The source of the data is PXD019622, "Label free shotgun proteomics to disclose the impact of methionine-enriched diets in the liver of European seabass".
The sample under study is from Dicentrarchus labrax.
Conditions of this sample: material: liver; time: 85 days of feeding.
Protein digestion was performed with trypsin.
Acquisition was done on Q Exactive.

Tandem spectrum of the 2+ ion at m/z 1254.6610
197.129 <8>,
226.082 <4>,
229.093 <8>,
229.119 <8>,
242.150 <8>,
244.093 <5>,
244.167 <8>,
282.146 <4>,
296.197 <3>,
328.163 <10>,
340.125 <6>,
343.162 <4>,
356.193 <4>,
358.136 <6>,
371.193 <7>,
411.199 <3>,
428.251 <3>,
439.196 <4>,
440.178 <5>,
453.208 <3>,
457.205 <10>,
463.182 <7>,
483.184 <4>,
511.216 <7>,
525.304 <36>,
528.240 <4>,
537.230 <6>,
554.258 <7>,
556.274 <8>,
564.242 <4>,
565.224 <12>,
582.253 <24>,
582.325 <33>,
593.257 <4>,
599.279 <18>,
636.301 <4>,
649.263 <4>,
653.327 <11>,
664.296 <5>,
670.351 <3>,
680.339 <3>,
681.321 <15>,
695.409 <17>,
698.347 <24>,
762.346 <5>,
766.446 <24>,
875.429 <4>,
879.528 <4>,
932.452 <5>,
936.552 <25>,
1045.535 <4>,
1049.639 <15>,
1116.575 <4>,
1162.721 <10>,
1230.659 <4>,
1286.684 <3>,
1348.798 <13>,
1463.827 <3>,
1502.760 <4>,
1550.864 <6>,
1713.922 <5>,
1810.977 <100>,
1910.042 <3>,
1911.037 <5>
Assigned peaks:
mz,ion
197.129,internal VP
226.082,internal EN-H2O
229.093,internal NN
229.119,internal VE
242.150,b3
244.093,internal EN
244.167,y2
282.146,internal PPS
328.163,internal NNV
340.125,internal ENN-H2O
343.162,internal VEN
358.136,internal ENN
371.193,b4
428.251,y4
457.205,internal VENN
463.182,internal PYSD
525.304,y5
582.253,b6-NH3
582.325,y6
599.279,b6
649.263,internal PYSDW
670.351,a7
680.339,b7-H2O
681.321,b7-NH3
695.409,y7
698.347,b7
762.346,internal PYSDWL
766.446,y8
879.528,y9
936.552,y10
1049.639,y11
1162.721,y12
1348.798,y13
1463.827,y14
1550.864,y15
1713.922,y16
1810.977,y17
1910.042,y18
1911.037,y18 iso1
Proposed peptide: AAVENNVPYSDWLLGLALGPPSPK
Reliability: very strong, 99%
Modified residues: none | Molecular formula: C116H178N28O34 | Calculated mass: 2507.3060 Da | Error: +0.6 ppm | Cleavages seen: 18 of 23 | Protein: MICOS complex subunit MIC60 (immt, A0A8C4DWH4) | Species: Dicentrarchus labrax